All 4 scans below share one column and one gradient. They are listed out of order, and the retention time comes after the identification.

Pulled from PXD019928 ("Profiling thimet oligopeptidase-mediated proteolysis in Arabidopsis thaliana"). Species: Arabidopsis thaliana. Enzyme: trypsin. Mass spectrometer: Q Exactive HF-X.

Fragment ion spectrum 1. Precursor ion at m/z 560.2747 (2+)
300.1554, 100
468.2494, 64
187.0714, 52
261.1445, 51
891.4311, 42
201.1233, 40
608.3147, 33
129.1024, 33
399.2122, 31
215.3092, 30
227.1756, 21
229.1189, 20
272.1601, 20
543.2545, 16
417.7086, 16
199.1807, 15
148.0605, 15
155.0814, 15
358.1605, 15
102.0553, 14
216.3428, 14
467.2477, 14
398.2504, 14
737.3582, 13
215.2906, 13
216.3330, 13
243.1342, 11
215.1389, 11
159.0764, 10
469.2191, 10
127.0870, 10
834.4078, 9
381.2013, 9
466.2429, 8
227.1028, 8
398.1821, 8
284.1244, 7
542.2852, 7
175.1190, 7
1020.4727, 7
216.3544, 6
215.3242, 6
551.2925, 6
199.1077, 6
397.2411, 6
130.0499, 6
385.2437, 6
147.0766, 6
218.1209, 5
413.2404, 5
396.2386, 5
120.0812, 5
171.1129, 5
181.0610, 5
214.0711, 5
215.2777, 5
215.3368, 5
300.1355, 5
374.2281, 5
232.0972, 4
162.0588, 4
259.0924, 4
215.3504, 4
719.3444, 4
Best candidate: VEGPEGFQTR, 99%
Annotated peaks:
imm E	102.06
imm F	120.08
y1	175.12
a2	201.12
b2	229.12
internal EGP	284.12
y7 2+	417.71
y4	551.29
y5	608.31
y6-H2O	719.34
y6	737.36
y7	834.41
y8	891.43
y9	1020.47
tR = 50.5 min

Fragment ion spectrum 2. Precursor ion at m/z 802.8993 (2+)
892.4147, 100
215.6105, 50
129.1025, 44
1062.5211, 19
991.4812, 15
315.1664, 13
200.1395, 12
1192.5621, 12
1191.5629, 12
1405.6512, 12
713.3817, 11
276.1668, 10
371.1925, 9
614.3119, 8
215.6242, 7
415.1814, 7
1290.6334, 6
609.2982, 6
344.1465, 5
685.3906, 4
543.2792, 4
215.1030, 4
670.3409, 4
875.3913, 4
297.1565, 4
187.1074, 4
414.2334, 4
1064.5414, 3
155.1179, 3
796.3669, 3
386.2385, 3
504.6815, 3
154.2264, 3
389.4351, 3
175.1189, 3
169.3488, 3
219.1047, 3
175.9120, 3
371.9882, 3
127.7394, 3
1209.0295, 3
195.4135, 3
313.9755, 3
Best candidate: AKDVEAVPGEGFQ(deam)TR, 95%
Annotated peaks:
y1	175.12
internal DV-CO	187.11
b2	200.14
internal DV	215.10
y2	276.17
b3-H2O	297.16
b3	315.17
internal DVE	344.15
a4	386.24
b4	414.23
internal DVEA	415.18
b5	543.28
y5	609.30
b6	614.31
a7	685.39
b7	713.38
y8-NH3	875.39
y8	892.41
y9	991.48
y10	1062.52
y11	1191.56
y11 isotope	1192.56
y12	1290.63
y13	1405.65
tR = 55.6 min

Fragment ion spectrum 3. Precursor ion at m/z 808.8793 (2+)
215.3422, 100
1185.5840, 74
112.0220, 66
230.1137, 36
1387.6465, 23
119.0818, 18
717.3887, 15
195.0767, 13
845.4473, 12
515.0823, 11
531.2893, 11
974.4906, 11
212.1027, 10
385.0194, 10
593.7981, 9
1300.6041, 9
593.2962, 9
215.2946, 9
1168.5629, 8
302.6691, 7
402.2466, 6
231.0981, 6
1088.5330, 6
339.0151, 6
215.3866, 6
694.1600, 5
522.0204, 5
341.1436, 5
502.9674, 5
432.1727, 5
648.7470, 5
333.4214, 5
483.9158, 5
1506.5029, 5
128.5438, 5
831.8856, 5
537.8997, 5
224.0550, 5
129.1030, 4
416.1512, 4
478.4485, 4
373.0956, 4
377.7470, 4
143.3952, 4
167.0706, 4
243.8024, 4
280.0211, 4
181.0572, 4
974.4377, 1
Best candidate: TQSN(deam)PNEQSVELNR, 99%
Annotated peaks:
b2-H2O	212.10
b2	230.11
internal PNE	341.14
y3	402.25
b4	432.17
y4	531.29
y10 2+	593.30
y10 2+ isotope	593.80
y6	717.39
y7	845.45
y8	974.49
y9	1088.53
y10-NH3	1168.56
y10	1185.58
y11	1300.60
y12	1387.65
tR = 45.4 min

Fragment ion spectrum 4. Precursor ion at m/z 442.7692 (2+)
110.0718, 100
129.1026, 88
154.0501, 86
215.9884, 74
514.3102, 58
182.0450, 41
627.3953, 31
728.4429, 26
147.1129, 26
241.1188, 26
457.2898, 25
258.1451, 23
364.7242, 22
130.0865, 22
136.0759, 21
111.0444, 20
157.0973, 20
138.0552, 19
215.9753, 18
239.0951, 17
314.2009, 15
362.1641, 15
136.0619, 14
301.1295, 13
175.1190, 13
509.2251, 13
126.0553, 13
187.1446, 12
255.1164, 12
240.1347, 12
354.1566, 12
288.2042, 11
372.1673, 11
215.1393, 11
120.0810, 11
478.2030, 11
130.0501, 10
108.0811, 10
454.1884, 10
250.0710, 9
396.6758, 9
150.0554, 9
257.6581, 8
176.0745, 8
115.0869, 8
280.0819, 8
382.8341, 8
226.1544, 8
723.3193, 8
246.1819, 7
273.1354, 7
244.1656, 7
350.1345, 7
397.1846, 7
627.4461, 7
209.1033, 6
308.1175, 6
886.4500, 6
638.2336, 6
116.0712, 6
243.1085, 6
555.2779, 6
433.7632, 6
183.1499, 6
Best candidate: GVTLGPKGR, 99%
Annotated peaks:
a2	129.10
b2	157.10
y1	175.12
b3-H2O	240.13
y5 2+	257.66
b3	258.15
y6 2+	314.20
y7 2+	364.72
prec-H2O 2+	433.76
y4	457.29
y5	514.31
y6	627.40
y7	728.44
tR = 45.2 min